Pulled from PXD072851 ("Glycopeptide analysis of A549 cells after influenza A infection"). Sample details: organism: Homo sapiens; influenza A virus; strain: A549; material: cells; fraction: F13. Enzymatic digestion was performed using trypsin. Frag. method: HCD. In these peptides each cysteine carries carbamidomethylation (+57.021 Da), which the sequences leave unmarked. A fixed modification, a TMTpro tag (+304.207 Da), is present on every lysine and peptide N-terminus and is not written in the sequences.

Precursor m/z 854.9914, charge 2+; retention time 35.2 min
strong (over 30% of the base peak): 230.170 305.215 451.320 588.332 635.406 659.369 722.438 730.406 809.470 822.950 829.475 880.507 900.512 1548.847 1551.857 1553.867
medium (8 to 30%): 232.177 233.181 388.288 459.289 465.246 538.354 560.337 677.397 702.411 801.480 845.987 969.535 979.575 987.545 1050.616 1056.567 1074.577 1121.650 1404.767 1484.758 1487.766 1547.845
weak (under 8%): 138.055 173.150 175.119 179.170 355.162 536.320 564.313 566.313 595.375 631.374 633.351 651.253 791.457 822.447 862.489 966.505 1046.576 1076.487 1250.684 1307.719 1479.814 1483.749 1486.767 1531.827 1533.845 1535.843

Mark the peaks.
* 451.320 = y1 +K
* 538.354 = y2 +S
* 635.406 = y3 +P
* 722.438 = y4 +S
* 809.470 = y5 +S
* 880.507 = y6 +A
* 979.575 = y7 +V
* 1050.616 = y8 +A
* 1121.650 = y9 +A
* 1250.684 = y10 +E
* 1307.719 = y11 +G
* 459.289 = b2 +PG
* 588.332 = b3 +E
* 659.369 = b4 +A
* 730.406 = b5 +A
* 829.475 = b6 +V
* 900.512 = b7 +A
* 987.545 = b8 +S
* 1074.577 = b9 +S
* 791.457 = y5-H2O
* 862.489 = y6-H2O
* 969.535 = b8-H2O
* 1056.567 = b9-H2O
* 560.337 = a3
* 631.374 = a4
* 702.411 = a5
* 801.480 = a6
* 1046.576 = a9
* 845.987 = parent-H2O²⁺
* 305.215 = whole tag

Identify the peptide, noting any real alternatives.
PGEAAVASSPSK, 99%

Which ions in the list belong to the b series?
b2, b3, b4, b5, b6, b7, b8 and b9.